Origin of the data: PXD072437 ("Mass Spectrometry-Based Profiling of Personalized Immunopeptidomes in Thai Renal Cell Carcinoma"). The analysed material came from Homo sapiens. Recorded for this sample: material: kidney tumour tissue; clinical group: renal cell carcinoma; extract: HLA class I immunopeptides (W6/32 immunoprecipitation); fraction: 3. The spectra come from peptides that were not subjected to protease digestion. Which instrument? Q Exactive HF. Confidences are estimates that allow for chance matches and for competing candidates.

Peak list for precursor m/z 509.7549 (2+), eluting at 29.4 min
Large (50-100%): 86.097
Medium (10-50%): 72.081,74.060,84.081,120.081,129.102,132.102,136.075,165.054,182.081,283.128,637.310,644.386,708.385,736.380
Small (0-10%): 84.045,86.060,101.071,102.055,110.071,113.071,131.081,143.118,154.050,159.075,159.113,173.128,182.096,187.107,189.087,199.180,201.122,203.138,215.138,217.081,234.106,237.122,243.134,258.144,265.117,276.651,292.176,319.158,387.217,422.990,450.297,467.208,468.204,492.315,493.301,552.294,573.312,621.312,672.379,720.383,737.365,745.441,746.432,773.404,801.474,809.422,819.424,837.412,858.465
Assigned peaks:
72.081 → imm. V
74.060 → imm. T
86.097 → imm. L/I
136.075 → imm. Y
173.128 → internal VT-CO
182.081 → y1
201.122 → internal VT
258.144 → internal GVT
265.117 → y2-H2O
283.128 → y2
292.176 → a2
319.158 → b5^2+
467.208 → b3
552.294 → y5
573.312 → b5-CH4SO
637.310 → b5
672.379 → b6-CH4SO
708.385 → a6
736.380 → b6
819.424 → b7-H2O
837.412 → b7
Best hit: RYM[Oxidation]IGVTY
Match probability: 95%
Competing matches: none
Modifications: oxidation on M3
Formula: C46H71N11O13S
Share of listed intensity explained: 58%
Bond coverage: 4 of 7
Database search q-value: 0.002
Source protein: Filamin-B (FLNB, O75369)
Protein's organism: Homo sapiens